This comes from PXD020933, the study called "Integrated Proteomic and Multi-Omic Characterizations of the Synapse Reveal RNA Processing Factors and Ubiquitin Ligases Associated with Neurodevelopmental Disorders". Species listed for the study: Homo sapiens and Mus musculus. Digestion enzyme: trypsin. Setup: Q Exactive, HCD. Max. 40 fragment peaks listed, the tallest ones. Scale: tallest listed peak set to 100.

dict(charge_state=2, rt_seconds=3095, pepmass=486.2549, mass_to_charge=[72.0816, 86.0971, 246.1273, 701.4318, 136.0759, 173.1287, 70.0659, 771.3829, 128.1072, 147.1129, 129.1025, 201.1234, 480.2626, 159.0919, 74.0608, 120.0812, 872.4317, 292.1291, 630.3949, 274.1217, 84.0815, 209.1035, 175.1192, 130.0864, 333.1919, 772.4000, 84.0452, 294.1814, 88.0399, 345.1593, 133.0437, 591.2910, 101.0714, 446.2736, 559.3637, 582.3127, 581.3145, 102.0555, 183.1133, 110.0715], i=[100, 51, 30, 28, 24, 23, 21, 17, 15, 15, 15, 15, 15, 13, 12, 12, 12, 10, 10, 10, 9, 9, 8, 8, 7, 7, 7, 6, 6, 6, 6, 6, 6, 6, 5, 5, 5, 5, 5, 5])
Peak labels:
147.1129	y1 +K
294.1814	y2 +F
480.2626	y3 +W
771.3829	y5 +YQ
872.4317	y6 +T
201.1234	b2 +VT
129.1025	y1-H2O
130.0864	y1-NH3
591.2910	y4-NH3
183.1133	b2-H2O
173.1287	a2
292.1291	internal YQ
72.0816	imm. V
74.0608	imm. T
84.0452	imm. Q-NH3
84.0815	imm. K-NH3
101.0714	imm. Q
120.0812	imm. F
136.0759	imm. Y
159.0919	imm. W
Proposed peptide: VTYQWFK (secure)
Mods: none; Molecular formula: C49H66N10O11; Precursor mass error: +4.1 ppm; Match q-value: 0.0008; Organism: Homo sapiens; Observed mass: 970.495 Da; Order not fixed by the main ion series: Y3-Q4